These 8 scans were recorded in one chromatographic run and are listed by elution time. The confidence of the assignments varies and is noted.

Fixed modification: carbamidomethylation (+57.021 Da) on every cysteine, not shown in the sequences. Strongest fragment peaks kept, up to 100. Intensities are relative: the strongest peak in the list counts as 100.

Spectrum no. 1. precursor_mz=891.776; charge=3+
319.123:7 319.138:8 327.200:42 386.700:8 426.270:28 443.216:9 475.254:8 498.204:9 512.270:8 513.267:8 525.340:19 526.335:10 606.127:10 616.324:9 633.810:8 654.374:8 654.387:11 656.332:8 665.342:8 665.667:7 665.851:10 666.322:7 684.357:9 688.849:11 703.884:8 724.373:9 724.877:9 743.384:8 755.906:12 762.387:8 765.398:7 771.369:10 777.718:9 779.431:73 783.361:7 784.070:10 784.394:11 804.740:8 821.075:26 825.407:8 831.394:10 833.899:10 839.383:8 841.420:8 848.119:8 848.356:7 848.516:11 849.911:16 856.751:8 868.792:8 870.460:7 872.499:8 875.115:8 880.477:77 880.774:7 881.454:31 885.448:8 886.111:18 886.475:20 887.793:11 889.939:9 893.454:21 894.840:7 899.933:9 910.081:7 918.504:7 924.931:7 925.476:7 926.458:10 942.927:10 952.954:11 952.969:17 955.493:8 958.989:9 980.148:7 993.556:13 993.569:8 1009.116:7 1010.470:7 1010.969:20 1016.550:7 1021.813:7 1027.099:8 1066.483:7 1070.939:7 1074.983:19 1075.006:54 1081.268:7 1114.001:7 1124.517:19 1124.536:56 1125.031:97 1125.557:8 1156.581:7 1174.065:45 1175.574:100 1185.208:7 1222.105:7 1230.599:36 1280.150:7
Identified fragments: 762.387 = y8, 825.407 = y16^2, 952.954 = y19^2 +GPT, 1010.470 = y20^2 +D, 1074.983 = y21^2 +E, 1124.536 = y22^2 +V, 1174.065 = y23^2 +V, 1230.599 = y24^2 +L, 1280.150 = y25^2 +V, 327.200 = b3 +NVL, 426.270 = b4 +V, 525.340 = b5 +V, 654.387 = b6 +E, 1066.483 = y21-17^2, 1222.105 = y24-17^2, 765.398 = b15-17^2, 1114.001 = b22-17^2, 886.111 = prec-17^3, 443.216 = int(VVED), 1125.031 = y22^2 isotope
Suggested sequence: NVLVVEDGPTLTHGNMAYGAGM[Oxidation]IAAR
ID confidence: 75%
Alternatives: NVLVVEDGPTLTHGNM[Oxidation]AYGAGMIAAR (15%)

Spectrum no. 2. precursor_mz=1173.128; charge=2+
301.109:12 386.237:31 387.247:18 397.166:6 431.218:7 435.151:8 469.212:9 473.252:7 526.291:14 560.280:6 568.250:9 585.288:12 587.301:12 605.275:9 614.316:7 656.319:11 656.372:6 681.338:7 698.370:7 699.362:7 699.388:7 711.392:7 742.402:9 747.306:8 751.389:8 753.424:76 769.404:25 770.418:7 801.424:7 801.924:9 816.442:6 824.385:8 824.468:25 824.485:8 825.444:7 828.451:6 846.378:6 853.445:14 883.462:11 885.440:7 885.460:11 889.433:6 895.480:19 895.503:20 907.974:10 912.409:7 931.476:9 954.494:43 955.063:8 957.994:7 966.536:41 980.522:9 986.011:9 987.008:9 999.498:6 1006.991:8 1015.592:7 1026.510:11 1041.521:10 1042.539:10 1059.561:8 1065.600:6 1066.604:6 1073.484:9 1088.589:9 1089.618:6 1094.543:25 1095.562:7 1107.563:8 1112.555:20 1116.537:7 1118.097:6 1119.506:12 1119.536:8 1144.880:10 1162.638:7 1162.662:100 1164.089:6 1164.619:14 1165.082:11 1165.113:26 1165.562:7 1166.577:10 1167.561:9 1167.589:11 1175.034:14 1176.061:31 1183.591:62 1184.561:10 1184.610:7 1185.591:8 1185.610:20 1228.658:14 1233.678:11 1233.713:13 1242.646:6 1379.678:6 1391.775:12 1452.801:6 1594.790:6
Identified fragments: 386.237 = y4, 656.372 = y8, 753.424 = y9 +P, 824.468 = y10 +A, 895.503 = y11 +A, 966.536 = y12 +A, 1065.600 = y13 +V, 1162.662 = y14 +P, 1233.678 = y15 +A, 1391.775 = y17 +SA, 1059.561 = y24^2, 585.288 = b5, 698.370 = b6 +I, 769.404 = b7 +A, 883.462 = b8 +N, 954.494 = b9 +A, 1041.521 = b10 +S, 1112.555 = b11 +A, 1183.591 = b12 +A, 568.250 = b5-17, 681.338 = b6-17, 751.389 = b7-18, 1094.543 = b11-18, 1165.562 = b12-18, 1166.577 = b12-17, 1164.619 = prec-17^2, 1066.604 = y13 isotope, 1165.113 = prec-17^2 isotope, 1167.589 = b12-17 isotope
Suggested sequence: NIDELIANASAAPVAAAPAAGAPAAK
ID confidence: 99%
Formula: C102H169N29O34; Bonds covered: 16 of 25

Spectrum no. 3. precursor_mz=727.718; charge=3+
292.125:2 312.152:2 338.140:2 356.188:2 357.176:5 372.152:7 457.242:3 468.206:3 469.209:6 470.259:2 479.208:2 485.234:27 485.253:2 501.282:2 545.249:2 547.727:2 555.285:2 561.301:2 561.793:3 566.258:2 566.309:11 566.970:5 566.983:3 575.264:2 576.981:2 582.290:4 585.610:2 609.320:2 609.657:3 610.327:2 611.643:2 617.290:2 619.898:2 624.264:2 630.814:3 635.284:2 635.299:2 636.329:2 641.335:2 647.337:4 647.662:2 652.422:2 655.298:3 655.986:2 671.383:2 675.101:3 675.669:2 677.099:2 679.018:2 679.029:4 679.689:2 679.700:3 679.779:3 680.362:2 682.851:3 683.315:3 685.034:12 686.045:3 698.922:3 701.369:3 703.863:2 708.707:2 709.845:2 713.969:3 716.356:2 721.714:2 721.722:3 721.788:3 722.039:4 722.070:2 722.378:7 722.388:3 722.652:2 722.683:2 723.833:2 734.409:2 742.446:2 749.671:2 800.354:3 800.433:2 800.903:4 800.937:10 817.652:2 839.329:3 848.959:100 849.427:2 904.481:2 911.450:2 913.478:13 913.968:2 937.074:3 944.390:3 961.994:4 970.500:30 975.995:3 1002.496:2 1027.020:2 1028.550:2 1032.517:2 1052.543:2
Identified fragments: 501.282 = y8^2, 671.383 = y11^2 +NII, 800.433 = y14^2 +GSN, 848.959 = y15^2 +P, 913.478 = y16^2 +E, 970.500 = y17^2 +N, 647.337 = y17^3, 685.034 = y18^3 +I, 708.707 = y19^3 +A, 356.188 = b4, 485.234 = b5 +E, 582.290 = b6 +P, 904.481 = y16-18^2, 961.994 = y17-17^2, 468.206 = b5-17, 457.242 = a5, 721.714 = prec-18^3, 722.039 = prec-17^3, 357.176 = int(INE), 470.259 = int(LENL), 722.378 = prec-17^3 isotope
Suggested sequence: GAINEPGSNNIINRLENLSR
ID confidence: 90%
Formula: C90H153N31O32; Bonds covered: 8 of 19

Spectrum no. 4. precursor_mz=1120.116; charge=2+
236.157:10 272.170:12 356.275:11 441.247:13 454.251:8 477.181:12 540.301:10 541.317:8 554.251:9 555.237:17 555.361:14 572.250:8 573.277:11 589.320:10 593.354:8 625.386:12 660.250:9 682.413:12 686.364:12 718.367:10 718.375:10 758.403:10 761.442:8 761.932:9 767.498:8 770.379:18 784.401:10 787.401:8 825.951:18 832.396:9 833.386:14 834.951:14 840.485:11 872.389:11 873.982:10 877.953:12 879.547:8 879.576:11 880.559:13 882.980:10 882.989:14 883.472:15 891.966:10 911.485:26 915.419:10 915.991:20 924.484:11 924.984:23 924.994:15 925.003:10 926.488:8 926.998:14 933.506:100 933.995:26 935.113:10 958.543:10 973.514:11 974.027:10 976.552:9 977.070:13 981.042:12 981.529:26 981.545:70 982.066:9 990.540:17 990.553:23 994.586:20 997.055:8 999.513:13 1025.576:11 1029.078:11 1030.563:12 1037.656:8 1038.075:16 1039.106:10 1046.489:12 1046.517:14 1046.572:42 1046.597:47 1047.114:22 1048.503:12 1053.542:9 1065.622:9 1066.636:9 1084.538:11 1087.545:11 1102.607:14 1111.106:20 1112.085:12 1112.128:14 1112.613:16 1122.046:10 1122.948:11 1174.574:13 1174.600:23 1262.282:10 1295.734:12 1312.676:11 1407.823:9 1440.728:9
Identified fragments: 589.320 = y5, 718.367 = y6 +E, 832.396 = y7 +N, 1046.517 = y9 +TL, 1174.600 = y10 +Q, 879.576 = b8, 994.586 = b9 +D, 1065.622 = b10 +A, 1407.823 = b13 +QTL, 761.442 = b14^2 +N, 825.951 = b15^2 +E, 882.980 = b16^2 +N, 933.506 = b17^2 +T, 1046.597 = b19^2 +II, 873.982 = b16-18^2, 924.484 = b17-18^2, 924.984 = b17-17^2, 981.042 = b18-18^2, 981.529 = b18-17^2, 1038.075 = b19-17^2, 1111.106 = prec-18^2, 441.247 = int(KPNT), 924.994 = b17-18^2 isotope
Suggested sequence: ILKPNTVLDAQTLNENTIIE
ID confidence: 99%
Formula: C98H167N25O34; Bonds covered: 10 of 19

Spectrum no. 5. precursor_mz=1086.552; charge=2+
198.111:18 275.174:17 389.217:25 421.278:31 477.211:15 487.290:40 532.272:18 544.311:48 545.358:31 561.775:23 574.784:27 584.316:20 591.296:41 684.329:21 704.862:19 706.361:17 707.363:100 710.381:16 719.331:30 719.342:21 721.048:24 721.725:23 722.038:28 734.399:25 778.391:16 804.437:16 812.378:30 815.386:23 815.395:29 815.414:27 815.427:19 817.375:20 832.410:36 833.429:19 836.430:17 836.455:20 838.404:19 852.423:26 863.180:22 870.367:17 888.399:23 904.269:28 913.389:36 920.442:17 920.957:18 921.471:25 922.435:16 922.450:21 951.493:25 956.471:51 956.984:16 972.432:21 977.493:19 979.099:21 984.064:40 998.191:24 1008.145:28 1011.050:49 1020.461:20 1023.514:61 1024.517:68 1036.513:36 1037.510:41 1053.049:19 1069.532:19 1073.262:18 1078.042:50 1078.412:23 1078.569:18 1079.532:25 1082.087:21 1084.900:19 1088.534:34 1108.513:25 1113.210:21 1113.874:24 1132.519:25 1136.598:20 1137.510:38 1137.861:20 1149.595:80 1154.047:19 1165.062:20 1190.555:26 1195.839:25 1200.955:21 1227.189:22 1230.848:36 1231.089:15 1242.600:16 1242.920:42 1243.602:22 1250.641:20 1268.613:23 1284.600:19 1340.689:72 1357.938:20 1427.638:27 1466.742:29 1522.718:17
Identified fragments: 487.290 = y5, 544.311 = y6 +G, 707.363 = y7 +Y, 922.450 = y10 +SGA, 1023.514 = y11 +T, 1136.598 = y12 +I, 1340.689 = y14 +GF, 920.957 = y19^2, 956.471 = y20^2 +A, 389.217 = b4, 719.331 = b7 +SNE, 832.410 = b8 +I, 1036.513 = b10 +GF, 1149.595 = b11 +I, 1250.641 = b12 +T, 815.395 = b8-17, 1078.042 = prec-17^2, 1024.517 = y11 isotope, 1037.510 = b10 isotope
Suggested sequence: IFAGSNEIGFITSGAYGPSVGK
ID confidence: 99%
Formula: C99H150N24O31; Bonds covered: 11 of 21

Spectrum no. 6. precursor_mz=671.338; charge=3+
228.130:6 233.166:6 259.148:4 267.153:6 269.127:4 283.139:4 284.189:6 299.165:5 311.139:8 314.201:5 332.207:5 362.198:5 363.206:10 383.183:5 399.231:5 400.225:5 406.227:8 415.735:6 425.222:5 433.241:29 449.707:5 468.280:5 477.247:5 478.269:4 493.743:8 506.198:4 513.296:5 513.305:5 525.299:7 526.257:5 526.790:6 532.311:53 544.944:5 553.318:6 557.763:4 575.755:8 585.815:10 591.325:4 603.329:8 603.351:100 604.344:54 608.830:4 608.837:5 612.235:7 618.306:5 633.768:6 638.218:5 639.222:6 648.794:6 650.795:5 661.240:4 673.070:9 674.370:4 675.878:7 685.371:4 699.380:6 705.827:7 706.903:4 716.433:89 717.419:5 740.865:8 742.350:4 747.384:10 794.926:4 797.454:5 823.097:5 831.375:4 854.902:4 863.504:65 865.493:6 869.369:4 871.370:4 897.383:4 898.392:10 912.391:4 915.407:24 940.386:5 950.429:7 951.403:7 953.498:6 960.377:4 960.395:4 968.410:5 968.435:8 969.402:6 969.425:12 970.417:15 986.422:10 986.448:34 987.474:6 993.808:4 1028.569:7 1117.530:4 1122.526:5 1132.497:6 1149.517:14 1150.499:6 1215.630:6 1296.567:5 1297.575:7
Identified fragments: 362.198 = y3 +SQK, 433.241 = y4 +A, 532.311 = y5 +V, 603.351 = y6 +A, 716.433 = y7 +L, 863.504 = y8 +F, 400.225 = b4, 513.305 = b5 +L, 915.407 = b9, 986.448 = b10 +A, 1149.517 = b11 +Y, 1296.567 = b12 +F, 854.902 = y16-18^2, 897.383 = b9-18, 898.392 = b9-17, 968.435 = b10-18, 969.425 = b10-17, 1132.497 = b11-17, 311.139 = int(YF), 1297.575 = b12 isotope
Suggested sequence: TALNLGDDDAYFLAVASQK
ID confidence: 99%
Formula: C89H138N22O31; Bonds covered: 10 of 18

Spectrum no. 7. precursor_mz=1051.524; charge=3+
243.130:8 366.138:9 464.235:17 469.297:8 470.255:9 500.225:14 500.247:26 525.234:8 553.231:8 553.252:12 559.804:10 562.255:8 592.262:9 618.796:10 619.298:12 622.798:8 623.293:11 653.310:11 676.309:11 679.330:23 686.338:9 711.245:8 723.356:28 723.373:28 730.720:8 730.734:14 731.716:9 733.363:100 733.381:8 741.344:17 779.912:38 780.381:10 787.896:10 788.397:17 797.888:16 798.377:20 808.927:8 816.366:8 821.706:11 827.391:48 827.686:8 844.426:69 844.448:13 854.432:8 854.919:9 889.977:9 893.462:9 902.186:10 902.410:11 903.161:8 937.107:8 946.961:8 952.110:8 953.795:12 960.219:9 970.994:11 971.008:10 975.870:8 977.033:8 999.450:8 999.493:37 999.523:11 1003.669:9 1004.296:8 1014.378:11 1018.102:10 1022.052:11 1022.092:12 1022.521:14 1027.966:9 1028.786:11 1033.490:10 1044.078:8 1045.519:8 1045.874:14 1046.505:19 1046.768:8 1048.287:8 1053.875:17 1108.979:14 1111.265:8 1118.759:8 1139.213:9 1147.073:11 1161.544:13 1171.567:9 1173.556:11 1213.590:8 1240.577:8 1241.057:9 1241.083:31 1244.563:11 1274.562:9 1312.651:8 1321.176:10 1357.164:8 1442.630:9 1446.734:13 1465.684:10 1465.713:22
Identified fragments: 1465.713 = y13, 733.363 = y13^2, 797.888 = y14^2 +E, 854.432 = y15^2 +I, 469.297 = b4, 723.373 = b12^2, 779.912 = b13^2 +I, 844.426 = b14^2 +E, 971.008 = b17^2 +PGV, 1171.567 = b21^2, 1321.176 = b23^2 +LW, 676.309 = y12-17^2, 1244.563 = b10-17, 622.798 = b10-17^2, 1312.651 = b23-17^2, 1045.519 = prec-18^3
Suggested sequence: IIEIDEDNRYAIIEPGVTNGELWAYMK
ID confidence: 90%
Formula: C142H218N34O45S; Bonds covered: 7 of 26

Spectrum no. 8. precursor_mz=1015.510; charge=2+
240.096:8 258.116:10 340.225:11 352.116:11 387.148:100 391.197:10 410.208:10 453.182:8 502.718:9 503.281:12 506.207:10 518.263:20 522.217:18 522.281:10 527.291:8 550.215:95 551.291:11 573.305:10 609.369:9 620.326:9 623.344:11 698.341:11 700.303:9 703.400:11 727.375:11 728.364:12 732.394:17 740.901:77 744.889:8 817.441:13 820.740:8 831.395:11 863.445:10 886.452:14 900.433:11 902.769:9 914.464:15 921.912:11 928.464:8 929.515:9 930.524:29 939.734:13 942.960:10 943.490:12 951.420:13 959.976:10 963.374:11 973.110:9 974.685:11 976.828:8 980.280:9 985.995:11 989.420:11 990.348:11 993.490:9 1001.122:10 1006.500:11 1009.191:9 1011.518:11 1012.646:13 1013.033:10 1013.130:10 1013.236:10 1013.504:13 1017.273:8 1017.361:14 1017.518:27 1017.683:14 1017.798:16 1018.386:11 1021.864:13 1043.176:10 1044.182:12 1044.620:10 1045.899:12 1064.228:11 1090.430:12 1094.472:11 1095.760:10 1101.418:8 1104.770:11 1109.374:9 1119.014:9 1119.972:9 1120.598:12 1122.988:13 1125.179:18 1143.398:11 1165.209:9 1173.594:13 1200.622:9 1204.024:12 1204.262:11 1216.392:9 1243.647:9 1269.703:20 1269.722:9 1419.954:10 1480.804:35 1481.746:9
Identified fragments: 503.281 = y4, 703.400 = y6 +SI, 817.441 = y7 +N, 930.524 = y8 +L, 1269.703 = y11 +PEL, 1480.804 = y13 +PN, 740.901 = y13^2, 387.148 = b3 +[Acetyl]-SQE, 550.215 = b4 +Y, 732.394 = y13-17^2, 240.096 = b2-18, 522.217 = a4, 1006.500 = prec-18^2
Suggested sequence: [Acetyl]-SQEYPNPELLNSIINEK
ID confidence: 90%
Formula: C89H140N22O32; Bonds covered: 7 of 16

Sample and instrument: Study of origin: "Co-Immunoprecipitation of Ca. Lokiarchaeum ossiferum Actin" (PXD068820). Material from Candidatus Lokiarchaeum ossiferum was analysed. Experimental condition: material: formaldehyde-crosslinked cell lysate; treatment: IgG beads (control); extract: immunoprecipitation, on-bead digest. The protein sample was treated with trypsin for digestion. The instrument was timsTOF HT.